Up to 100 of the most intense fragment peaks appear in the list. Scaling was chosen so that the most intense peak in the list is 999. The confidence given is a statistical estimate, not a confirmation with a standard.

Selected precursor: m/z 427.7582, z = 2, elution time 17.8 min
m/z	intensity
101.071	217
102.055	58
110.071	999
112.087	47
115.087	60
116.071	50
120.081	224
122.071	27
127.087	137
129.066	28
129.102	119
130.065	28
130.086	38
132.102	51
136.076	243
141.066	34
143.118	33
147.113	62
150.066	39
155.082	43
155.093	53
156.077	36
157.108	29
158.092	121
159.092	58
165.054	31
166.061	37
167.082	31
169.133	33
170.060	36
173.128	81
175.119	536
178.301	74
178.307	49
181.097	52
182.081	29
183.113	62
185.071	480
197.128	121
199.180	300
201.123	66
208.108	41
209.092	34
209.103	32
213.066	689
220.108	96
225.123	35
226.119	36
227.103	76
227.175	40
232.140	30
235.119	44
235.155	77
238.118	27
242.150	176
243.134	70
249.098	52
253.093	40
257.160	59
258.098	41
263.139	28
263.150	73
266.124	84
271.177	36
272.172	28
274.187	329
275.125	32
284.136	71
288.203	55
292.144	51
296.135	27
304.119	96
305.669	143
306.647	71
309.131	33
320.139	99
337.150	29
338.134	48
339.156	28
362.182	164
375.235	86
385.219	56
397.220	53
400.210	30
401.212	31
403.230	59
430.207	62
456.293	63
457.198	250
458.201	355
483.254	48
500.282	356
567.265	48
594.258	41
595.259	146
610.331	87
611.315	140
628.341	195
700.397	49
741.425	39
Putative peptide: LIQVEPR [about even, 60%]; or LIVQEPR [less likely, 15%]
Precursor neutral mass: 853.502 Da
Peaks accounted for for the leading candidate: Q immonium = 101.071; E immonium = 102.055; R-NH3 immonium = 112.087; y1-H2O = 157.108; y1-NH3 = 158.092; y1 = 175.119; a2 = 199.180; b2 = 227.175; y2 = 272.172; y5-H2O²⁺ = 305.669; y3 = 401.212; y4-NH3 = 483.254; y4 = 500.282; y5-H2O = 610.331; y5-NH3 = 611.315; y5 = 628.341; y6 = 741.425

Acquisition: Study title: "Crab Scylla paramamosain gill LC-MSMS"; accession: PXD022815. In terms of species, the sample is from Scylla paramamosain. The protein sample was treated with trypsin for digestion. The fragmentation method was HCD, and the measurements were made on Orbitrap Fusion Lumos.